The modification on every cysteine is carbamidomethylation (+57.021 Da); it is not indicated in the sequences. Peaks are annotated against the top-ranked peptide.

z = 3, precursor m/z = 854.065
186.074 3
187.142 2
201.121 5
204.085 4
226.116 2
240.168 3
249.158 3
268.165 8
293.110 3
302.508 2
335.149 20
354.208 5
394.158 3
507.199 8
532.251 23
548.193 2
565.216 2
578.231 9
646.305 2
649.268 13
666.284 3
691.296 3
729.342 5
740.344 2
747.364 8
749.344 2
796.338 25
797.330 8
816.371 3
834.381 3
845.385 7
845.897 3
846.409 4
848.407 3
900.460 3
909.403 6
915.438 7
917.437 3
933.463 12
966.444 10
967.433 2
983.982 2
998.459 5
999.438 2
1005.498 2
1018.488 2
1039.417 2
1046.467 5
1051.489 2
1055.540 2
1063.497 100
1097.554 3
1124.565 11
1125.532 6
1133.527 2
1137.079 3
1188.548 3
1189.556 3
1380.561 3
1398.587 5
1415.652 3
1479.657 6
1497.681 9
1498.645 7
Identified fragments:
* 335.149 = y2 +CR
* 507.199 = y4 +GD
* 578.231 = y5 +A
* 649.268 = y6 +A
* 796.338 = y7 +F
* 966.444 = y9 +GI
* 1063.497 = y10 +P
* 532.251 = y10(2+)
* 740.344 = y14(2+)
* 1497.681 = b14
* 749.344 = b14(2+)
* 1046.467 = y10-NH3
* 548.193 = b5-NH3
* 691.296 = b13-NH3(2+)
* 1479.657 = b14-H2O
* 1018.488 = b20-H2O(2+)
* 226.116 = int(PAG)
* 268.165 = int(PGI)
* 293.110 = int(YE)
* 394.158 = int(YET)
Interpretation: GNYETPAGKYETSVPGIFAAGDCR
Match confidence: fairly high, 90%
Modified residues: only the fixed ones; Molecular formula: C111H166N30O38S; Calculated mass: 2559.1700 Da; Matched intensity: 59%; Stretches of unproven order: G1-Y10, E11-V14, G16-I17, G21-D22, C23-R24

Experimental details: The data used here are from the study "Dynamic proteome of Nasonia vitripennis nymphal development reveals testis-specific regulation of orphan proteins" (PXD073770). The sample comes from Nasonia vitripennis. Tissues crushed in liquid nitrogen, lysed in PBS with 0.1% SDS and protease inhibitors; 15 µg short-run SDS-PAGE, single band in-gel reduced, alkylated, trypsin-digested; label-free nanoLC-MS/MS on Q Exactive HF. Peptides were generated by digestion with trypsin. The experiment used Q Exactive HF as its mass spectrometer.